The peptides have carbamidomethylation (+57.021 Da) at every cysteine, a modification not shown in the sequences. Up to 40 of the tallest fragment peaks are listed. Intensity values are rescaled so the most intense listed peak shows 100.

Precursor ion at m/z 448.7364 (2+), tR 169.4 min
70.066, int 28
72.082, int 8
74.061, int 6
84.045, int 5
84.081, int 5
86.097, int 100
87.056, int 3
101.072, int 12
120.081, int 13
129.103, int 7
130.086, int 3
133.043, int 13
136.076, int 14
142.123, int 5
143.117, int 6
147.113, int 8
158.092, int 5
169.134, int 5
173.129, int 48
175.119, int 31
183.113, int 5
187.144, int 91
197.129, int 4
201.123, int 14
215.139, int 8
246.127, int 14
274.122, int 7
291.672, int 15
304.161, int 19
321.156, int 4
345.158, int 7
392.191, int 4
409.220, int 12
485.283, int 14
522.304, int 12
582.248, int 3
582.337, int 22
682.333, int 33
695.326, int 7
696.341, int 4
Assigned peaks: y1+ +R 175.119, y3+ +AY 409.220, y4+ +I 522.304, y5+ +C 682.333, b2+ +TI 215.139, y1-NH3+ 158.092, y2-NH3+ 321.156, y3-NH3+ 392.191, b2-H2O+ 197.129, a1+ 74.061, a2+ 187.144, int. IC-CO 246.127, int. IC 274.122, int. CIA 345.158, imm L/I 86.097, imm C(cam) 133.043, imm Y 136.076
Peptide candidates:
- TICIAYR [almost certain, 99%]
Chemical formula: C39H65N11O11S; Theoretical neutral mass: 895.4586 Da; Precursor error: -0.4 ppm; Share of listed intensity explained: 59%; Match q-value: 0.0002; Residues whose order the peaks leave open: T1-I2, A5-Y6

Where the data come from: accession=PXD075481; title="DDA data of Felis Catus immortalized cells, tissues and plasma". The sample analysed here came from Felis catus. Experimental condition: material: brain tissue; health: healthy. Enzymatic digestion was performed using trypsin. MS instrument: Q Exactive HF | fragmentation: HCD.